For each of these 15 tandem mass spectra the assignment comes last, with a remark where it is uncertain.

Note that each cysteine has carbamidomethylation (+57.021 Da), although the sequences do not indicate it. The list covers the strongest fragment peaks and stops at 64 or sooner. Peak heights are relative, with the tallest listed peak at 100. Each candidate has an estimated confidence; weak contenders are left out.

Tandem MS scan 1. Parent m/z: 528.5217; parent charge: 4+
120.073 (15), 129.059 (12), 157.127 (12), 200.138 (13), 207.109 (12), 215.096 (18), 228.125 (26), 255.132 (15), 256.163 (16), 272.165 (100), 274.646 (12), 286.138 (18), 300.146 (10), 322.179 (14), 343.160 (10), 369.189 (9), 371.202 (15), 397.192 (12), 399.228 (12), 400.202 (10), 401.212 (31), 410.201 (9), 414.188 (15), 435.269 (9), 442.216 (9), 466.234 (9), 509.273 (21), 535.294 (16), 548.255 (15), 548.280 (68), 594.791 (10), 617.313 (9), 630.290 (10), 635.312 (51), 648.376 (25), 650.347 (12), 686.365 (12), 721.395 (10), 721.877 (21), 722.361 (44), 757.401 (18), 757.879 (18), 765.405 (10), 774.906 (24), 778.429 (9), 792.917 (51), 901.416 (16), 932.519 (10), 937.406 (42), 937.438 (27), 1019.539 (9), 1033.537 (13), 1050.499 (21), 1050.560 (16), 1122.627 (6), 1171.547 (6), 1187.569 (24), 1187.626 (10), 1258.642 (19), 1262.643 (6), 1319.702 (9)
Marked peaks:
y3 +EPR 401.212
y4 +F 548.280
y4++ 274.646
y5 +S 635.312
y6 +S 722.361
y7++ +A 397.192
y9 +SG 937.438
y11 +HI 1187.569
y12 +A 1258.642
y13++ +L 686.365
y14++ +A 721.877
y15++ +A 757.401
y16++ +A 792.917
b4 343.160
y5-H2O 617.313
b6-H2O 509.273
a3 200.138
int AVD 286.138
Best match: GAVDALAAALAHISGASSFEPR
Confidence in the match: firm
Mods: none; Calculated mass: 2110.0807 Da; Species: Homo sapiens; Order taken from the database: G1-D4, A5-L6, H12-I13, S14-G15, E20-R22

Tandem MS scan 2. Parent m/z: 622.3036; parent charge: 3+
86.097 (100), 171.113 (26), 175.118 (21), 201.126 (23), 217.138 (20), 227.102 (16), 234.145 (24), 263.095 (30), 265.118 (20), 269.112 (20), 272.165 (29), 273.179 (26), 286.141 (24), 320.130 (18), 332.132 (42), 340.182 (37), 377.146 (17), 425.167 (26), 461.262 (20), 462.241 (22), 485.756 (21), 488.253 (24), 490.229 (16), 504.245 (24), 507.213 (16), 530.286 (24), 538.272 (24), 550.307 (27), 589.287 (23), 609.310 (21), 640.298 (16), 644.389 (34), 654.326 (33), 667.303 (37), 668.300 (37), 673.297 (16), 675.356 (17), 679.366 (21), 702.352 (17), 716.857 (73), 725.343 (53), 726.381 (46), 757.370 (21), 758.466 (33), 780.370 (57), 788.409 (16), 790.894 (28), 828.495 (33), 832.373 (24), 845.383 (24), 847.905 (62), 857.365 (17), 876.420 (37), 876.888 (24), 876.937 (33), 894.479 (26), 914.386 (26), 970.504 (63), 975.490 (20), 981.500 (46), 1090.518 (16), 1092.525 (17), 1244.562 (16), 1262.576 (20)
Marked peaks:
y2 +SK 234.145
y7 725.343
y9 +HL 975.490
y9++ 488.253
y10 +D 1090.518
y14++ 716.857
y16++ +DF 847.905
y17++ +G 876.420
b2 +IG 171.113
b3 +D 286.141
b5 +FG 490.229
int GDFG 377.146
imm L/I 86.097
Best match: IGDFGLATDHLAFSADSK
Confidence in the match: firm
Mods: none; Calculated mass: 1863.9003 Da; Species: Homo sapiens; Order taken from the database: L6-T8, H10-L11, A12-D16, S17-K18

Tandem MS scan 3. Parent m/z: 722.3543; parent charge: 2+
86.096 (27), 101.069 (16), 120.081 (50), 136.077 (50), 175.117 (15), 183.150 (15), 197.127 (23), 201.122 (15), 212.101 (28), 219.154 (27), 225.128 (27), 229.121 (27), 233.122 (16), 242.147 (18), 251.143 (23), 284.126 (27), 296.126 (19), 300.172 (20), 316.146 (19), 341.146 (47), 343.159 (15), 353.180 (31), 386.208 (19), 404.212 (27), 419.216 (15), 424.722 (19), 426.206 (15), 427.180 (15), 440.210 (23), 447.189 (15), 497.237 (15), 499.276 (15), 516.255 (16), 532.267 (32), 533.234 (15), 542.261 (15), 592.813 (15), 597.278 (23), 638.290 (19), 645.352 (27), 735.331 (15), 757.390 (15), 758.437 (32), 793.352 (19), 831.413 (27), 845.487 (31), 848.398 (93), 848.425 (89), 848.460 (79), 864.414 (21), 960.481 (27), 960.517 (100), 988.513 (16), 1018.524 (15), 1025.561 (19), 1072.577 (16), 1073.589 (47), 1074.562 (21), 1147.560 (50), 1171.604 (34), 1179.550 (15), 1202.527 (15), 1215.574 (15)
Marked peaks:
y1 +R 175.117
y4 +LED 532.267
y6 +CR 848.398
b4 426.206
b5 +A 497.237
imm L/I 86.096
Best match: GRDPAVCRLEDR
Confidence in the match: good
Mods: only the fixed ones; Calculated mass: 1442.7048 Da; Species: Homo sapiens; Order taken from the database: G1-P4, C7-R8, L9-D11

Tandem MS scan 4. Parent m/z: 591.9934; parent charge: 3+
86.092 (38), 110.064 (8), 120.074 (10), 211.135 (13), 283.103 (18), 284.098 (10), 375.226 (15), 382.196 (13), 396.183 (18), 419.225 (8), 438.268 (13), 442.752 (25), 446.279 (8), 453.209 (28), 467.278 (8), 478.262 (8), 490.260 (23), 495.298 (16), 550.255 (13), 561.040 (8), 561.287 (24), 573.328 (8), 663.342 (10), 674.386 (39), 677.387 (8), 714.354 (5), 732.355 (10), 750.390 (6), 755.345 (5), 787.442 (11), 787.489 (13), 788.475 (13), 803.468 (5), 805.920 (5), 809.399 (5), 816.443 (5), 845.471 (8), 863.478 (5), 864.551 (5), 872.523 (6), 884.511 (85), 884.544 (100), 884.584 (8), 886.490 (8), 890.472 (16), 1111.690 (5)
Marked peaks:
y8 890.472
b8 787.442
b9 +P 884.511
b9++ 442.752
b10++ +A 478.262
b14++ 714.354
b16-NH3++ 805.920
Best match: YKPGKGGVPAHMFGVTK
Confidence in the match: speculative
Lower-ranked matches: GALREFLQELRSAQR [speculative]
The fragments do not clearly separate these candidates.

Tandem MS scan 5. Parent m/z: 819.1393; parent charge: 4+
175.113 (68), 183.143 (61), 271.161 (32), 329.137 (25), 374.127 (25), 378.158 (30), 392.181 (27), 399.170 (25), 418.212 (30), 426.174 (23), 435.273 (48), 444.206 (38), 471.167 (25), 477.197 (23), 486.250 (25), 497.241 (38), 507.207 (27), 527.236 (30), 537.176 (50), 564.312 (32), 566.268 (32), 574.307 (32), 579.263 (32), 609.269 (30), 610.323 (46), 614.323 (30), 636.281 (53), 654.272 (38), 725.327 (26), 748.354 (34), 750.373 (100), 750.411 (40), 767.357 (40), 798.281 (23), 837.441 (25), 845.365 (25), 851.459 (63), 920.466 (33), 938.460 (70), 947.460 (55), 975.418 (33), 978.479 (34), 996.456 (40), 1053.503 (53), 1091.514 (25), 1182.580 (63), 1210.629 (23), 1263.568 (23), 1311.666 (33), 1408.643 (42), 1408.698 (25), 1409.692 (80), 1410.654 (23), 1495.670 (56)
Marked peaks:
y3 +FLR 435.273
y4 +E 564.312
y7 +STW 938.460
y8 +D 1053.503
y11 +PEE 1408.643
y12 +S 1495.670
y16++ 947.460
b5 654.272
b6 +I 767.357
y7-H2O 920.466
b9-H2O 1091.514
b11-H2O 1263.568
int NDLT 444.206
Best match: EFDYVINDLTAVPISTSPEEDSTWEFLR
Confidence in the match: good
Mods: none; Calculated mass: 3272.5401 Da; Species: Homo sapiens; Order taken from the database: E1-V5, N7-V12, P13-T16, P18-E20, S22-W24, F26-R28

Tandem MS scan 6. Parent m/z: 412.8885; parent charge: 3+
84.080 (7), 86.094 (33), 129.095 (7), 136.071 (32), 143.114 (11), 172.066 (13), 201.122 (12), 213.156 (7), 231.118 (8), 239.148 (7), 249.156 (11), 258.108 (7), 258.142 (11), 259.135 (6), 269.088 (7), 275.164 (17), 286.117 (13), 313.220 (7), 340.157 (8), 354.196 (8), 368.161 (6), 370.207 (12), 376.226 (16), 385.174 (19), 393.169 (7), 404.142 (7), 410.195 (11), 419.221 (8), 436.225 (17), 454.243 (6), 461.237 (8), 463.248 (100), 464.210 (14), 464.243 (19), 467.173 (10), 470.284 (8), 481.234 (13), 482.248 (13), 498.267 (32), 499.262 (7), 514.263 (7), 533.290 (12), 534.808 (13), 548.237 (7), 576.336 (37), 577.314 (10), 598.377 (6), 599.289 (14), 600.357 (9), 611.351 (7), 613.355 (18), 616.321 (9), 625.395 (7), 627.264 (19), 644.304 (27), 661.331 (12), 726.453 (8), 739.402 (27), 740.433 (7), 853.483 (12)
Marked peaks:
y3 +TQK 376.226
y4 +S 463.248
y5 +I 576.336
y6 +Y 739.402
y6++ 370.207
b3 +GNN 286.117
b5 +VL 498.267
b6 +Y 661.331
y2-NH3 258.142
b3-NH3 269.088
b4-NH3 368.161
b5-NH3 481.234
b6-NH3 644.304
int IS 201.122
imm K-NH3 84.080
imm L/I 86.094
Best match: GNNVLYISTQK
Confidence in the match: firm
Mods: none; Calculated mass: 1235.6510 Da; Species: Homo sapiens; Order taken from the database: G1-N3, V4-L5, T9-K11

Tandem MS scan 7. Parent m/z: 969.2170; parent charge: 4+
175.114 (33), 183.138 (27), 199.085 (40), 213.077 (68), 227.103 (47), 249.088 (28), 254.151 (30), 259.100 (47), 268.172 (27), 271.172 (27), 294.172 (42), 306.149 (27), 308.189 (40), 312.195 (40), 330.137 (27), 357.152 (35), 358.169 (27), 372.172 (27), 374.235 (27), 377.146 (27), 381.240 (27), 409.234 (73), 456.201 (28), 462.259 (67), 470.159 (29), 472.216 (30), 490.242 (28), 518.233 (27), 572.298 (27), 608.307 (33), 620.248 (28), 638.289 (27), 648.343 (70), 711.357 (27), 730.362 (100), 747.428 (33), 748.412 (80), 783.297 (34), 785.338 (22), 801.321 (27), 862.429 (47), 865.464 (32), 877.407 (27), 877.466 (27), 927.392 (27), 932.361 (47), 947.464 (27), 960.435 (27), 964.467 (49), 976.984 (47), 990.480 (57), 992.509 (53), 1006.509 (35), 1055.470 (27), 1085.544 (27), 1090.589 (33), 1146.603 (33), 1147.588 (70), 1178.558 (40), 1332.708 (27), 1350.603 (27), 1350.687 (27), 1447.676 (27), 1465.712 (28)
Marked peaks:
y1 +R 175.114
y4 +SSL 462.259
y5 +W 648.343
y7 +DV 862.429
y8 +Q 990.480
y12 1447.676
y17++ 976.984
b3 +SNG 259.100
y2-NH3 271.172
Best match: SNGLGPVM[Oxidation]SGNTAYPVISCPPLTPDWGVQDVWSSLR
Confidence in the match: tentative

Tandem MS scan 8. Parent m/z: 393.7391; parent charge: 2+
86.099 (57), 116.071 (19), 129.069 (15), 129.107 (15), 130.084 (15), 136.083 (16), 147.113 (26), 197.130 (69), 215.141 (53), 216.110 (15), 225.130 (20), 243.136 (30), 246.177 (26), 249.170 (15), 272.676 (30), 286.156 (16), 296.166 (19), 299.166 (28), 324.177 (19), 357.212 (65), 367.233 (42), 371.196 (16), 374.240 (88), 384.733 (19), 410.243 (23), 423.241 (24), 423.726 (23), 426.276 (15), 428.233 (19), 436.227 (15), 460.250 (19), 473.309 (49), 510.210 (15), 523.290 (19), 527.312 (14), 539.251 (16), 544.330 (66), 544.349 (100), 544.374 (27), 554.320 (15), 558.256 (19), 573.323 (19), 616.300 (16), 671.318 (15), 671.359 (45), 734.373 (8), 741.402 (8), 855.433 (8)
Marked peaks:
y1 +K 147.113
y3 +QV 374.240
y4 +V 473.309
y5 +A 544.349
y5++ 272.676
b2 +EL 243.136
y1-NH3 130.084
y3-NH3 357.212
y5-NH3 527.312
b3-H2O 296.166
b5-H2O 523.290
a2 215.141
precursor-H2O++ 384.733
imm L/I 86.099
Best match: ELAVQVK
Confidence in the match: good
Mods: none; Calculated mass: 785.4647 Da; Species: Homo sapiens; Order taken from the database: E1-L2, Q5-V6

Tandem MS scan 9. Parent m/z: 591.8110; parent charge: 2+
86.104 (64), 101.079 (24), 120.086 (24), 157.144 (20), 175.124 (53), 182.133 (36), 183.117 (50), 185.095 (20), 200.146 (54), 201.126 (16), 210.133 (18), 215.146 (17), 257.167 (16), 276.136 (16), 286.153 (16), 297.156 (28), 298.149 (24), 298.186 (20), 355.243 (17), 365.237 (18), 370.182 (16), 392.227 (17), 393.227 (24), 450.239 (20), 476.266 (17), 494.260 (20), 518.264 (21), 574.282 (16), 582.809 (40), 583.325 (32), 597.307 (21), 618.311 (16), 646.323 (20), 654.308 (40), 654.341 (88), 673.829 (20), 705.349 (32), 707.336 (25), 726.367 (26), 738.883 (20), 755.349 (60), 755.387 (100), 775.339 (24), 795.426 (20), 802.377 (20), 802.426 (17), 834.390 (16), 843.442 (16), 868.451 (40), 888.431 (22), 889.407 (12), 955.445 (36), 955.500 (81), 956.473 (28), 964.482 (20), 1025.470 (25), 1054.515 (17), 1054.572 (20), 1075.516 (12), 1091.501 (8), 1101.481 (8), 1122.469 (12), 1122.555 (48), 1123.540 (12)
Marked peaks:
y3 +FQR 450.239
y4 +F 597.307
y5 +G 654.341
y6 +T 755.387
y7 +I 868.451
y8 +S 955.500
y9 +V 1054.572
y2-NH3 286.153
b3-H2O 297.156
precursor-H2O++ 582.809
Best match: QVSITGFFQR
Confidence in the match: firm
Mods: none; Calculated mass: 1181.6193 Da; Species: Homo sapiens; Order taken from the database: F8-R10

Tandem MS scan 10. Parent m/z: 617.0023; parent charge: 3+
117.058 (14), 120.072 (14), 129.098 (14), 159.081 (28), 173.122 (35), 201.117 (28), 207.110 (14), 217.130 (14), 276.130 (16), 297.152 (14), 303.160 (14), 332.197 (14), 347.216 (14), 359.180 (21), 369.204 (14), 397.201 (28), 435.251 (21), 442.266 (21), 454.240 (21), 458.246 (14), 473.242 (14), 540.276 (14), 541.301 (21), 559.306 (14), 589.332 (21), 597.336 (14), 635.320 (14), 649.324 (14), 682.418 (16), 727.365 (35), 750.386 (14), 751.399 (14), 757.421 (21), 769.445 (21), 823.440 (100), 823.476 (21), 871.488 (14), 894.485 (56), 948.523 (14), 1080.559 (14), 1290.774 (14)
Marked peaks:
y7 823.440
y8 +A 894.485
y9 +W 1080.559
y10++ +L 597.336
b6 559.306
b8 +PL 769.445
b6-H2O 541.301
Best match: SLVTASPLWASFLESLK
Confidence in the match: good
Mods: none; Calculated mass: 1848.0033 Da; Species: Homo sapiens; Order taken from the database: S1-S6, S11-K17

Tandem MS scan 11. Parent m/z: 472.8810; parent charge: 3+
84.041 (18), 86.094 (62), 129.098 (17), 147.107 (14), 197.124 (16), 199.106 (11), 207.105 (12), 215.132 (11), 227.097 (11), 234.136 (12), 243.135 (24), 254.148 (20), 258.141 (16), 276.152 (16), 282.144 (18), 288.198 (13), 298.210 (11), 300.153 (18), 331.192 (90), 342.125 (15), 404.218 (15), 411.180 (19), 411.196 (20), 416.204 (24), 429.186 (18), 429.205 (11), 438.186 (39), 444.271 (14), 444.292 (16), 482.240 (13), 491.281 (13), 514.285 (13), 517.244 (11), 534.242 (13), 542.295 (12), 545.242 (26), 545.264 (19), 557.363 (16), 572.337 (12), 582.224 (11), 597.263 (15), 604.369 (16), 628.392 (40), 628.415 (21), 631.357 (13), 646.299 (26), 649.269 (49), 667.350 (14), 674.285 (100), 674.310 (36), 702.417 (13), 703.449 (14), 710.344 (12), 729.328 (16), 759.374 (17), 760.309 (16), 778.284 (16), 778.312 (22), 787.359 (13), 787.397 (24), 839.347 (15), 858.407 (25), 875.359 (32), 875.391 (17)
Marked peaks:
y2 +EK 276.152
y4 +EE 534.242
y5 +D 649.269
y6 +E 778.312
y7 +P 875.359
y7++ 438.186
b3 +EGL 300.153
b4 +E 429.205
y2-H2O 258.141
y6-H2O 760.309
y7-H2O++ 429.186
b3-H2O 282.144
b4-H2O 411.180
imm L/I 86.094
Best match: EGLELPEDEEEK
Confidence in the match: firm
Mods: none; Calculated mass: 1415.6304 Da; Order taken from the database: E1-L3, E11-K12

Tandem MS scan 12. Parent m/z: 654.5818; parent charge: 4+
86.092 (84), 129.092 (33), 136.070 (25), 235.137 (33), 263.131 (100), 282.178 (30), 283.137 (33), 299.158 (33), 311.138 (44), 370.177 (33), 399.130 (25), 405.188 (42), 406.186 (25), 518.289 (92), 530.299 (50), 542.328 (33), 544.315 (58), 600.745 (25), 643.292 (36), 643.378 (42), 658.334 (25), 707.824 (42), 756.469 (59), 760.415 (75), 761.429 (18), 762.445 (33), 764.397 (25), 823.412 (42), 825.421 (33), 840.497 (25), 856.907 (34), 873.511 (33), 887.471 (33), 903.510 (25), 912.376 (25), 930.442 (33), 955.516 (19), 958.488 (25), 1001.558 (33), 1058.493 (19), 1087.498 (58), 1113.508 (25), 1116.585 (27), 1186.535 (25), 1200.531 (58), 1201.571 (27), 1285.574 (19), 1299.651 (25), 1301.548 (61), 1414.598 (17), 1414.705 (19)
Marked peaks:
y10++ 600.745
y11 +T 1301.548
y12++ +L 707.824
y15++ +GQL 856.907
y16++ +F 930.442
y17+++ +I 658.334
b5 530.299
b6 +L 643.378
b7 +I 756.469
Best match: VYVPALIFGQLLTSSNYDDDEKK
Confidence in the match: good
Mods: none; Calculated mass: 2614.3166 Da; Species: Homo sapiens; Order taken from the database: V1-A5, G9-L11, S14-K23

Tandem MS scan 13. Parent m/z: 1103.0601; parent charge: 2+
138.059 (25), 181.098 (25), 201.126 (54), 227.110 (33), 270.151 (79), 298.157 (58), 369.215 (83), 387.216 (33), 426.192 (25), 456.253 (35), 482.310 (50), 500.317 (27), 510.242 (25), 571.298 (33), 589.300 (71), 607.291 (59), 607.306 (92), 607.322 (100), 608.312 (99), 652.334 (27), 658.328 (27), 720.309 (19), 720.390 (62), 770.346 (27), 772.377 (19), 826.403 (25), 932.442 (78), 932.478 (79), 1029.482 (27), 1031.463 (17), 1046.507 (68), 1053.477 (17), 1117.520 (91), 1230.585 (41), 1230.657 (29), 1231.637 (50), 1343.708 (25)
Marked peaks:
y5 607.306
y6 +I 720.390
y8 +PD 932.478
y9 +N 1046.507
y11 +IA 1230.657
y12 +I 1343.708
b2 +SL 201.126
b4 +SV 387.216
b5 +L 500.317
y5-H2O 589.300
y9-NH3 1029.482
b4-H2O 369.215
Best match: SLSVLSSSTIIANPDIPEAYK
Confidence in the match: good
Mods: none; Calculated mass: 2204.1576 Da; Species: Homo sapiens; Order taken from the database: S1-L2, S3-V4, S6-T9, I11-A12, P14-D15, P17-K21

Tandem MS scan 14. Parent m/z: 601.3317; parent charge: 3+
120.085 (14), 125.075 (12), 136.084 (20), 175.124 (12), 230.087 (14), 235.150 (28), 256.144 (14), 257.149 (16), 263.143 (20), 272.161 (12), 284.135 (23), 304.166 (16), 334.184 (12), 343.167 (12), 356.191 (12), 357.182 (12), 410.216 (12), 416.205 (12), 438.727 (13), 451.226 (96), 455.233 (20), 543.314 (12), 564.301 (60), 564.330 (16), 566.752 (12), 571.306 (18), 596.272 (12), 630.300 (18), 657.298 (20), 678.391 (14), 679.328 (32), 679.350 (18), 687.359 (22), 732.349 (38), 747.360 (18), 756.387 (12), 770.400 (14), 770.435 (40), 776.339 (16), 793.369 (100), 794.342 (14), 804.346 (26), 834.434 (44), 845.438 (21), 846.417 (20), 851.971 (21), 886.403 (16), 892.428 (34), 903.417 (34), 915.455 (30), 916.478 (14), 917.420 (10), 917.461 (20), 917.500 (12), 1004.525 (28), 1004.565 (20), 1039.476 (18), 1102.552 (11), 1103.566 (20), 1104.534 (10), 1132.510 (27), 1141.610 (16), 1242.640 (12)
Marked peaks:
y5++ 272.161
y8 +FSG 834.434
y10 +GI 1004.565
y11 +H 1141.610
y11++ 571.306
y12 +T 1242.640
y15++ +AIL 770.435
y16++ +Y 851.971
b2 +VY 263.143
Best match: VYAILTHGIFSGPAISR
Confidence in the match: good
Mods: none; Calculated mass: 1800.9887 Da; Order taken from the database: A3-L5, G8-I9, F10-G12, P13-R17

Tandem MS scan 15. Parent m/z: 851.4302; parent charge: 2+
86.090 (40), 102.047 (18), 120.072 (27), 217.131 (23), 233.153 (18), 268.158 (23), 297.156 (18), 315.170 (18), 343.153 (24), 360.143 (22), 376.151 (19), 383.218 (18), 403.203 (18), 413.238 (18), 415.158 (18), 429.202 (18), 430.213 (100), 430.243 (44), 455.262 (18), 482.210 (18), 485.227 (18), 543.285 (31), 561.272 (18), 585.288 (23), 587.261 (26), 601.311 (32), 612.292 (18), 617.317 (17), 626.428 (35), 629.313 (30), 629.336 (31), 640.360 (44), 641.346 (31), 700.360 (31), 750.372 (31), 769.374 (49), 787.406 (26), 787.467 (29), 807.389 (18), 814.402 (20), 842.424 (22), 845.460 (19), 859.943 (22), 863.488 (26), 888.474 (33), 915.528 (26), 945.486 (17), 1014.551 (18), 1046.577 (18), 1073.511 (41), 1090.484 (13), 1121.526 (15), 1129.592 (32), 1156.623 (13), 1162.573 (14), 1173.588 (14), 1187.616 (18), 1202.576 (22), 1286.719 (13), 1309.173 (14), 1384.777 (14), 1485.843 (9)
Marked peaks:
y9 888.474
y10 +G 945.486
y13 +NAG 1187.616
b6 629.336
b7 +A 700.360
b9 +GG 814.402
y13-H2O++ 585.288
b6-NH3 612.292
b17-H2O++ 769.374
precursor-H2O++ 842.424
Best match: GESLKNAGGGGLENALSK
Confidence in the match: good
Mods: none; Calculated mass: 1700.8693 Da; Species: Homo sapiens; Order taken from the database: G1-K5, G10-K18

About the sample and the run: The sample was prepared from Homo sapiens. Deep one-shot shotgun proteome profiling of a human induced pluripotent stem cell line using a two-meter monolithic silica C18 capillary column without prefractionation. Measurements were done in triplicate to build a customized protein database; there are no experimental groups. Cleavage enzyme: trypsin. Tandem mass spectra were obtained on TripleTOF 5600.